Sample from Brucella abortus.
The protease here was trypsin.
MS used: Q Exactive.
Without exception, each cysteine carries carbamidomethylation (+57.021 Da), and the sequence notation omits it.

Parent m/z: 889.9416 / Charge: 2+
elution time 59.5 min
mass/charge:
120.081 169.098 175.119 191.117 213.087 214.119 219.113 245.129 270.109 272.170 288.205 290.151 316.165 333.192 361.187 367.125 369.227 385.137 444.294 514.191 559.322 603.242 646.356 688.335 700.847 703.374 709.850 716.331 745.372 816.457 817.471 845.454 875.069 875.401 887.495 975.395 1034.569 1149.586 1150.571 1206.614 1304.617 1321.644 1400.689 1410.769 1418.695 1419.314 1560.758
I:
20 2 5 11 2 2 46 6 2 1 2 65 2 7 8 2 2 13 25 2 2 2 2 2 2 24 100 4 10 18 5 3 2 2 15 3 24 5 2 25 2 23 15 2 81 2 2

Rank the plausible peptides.
1. FAAAPN[Deamidated]GDFALGSDGVLR | 99%

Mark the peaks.
709.850 -> y14++; 1418.695 -> y14+; 290.151 -> b3+; 219.113 -> b2+; 444.294 -> y4+; 1206.614 -> y12+; 1034.569 -> y10+; 703.374 -> y7+; 1321.644 -> y13+; 120.081 -> Imm-F; 816.457 -> y8+; 1400.689 -> y14-H2O+; 887.495 -> y9+; 385.137 -> internal-PN[Deamidated]GD; 191.117 -> a2+; 745.372 -> y15++; 361.187 -> b4+; 333.192 -> a4+; 175.119 -> y1+; 1149.586 -> y11+; 559.322 -> y5+; 214.119 -> internal-AAA; 213.087 -> internal-PN[Deamidated]; 288.205 -> y2+; 1304.617 -> y13-NH3+; 1560.758 -> y16+; 603.242 -> internal-PN[Deamidated]GDFA; 646.356 -> y6+; 169.098 -> internal-AP; 700.847 -> y14-H2O++; 270.109 -> internal-PN[Deamidated]G

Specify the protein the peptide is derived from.
ATP-dependent helicase (BruAb1_1754, Q57BB2), residues 553 to 570.

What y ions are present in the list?
y1, y2, y4, y5, y6, y7, y8, y9, y10, y11, y12, y13, y14, y15 and y16.

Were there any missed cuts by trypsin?
Missed sites: 0.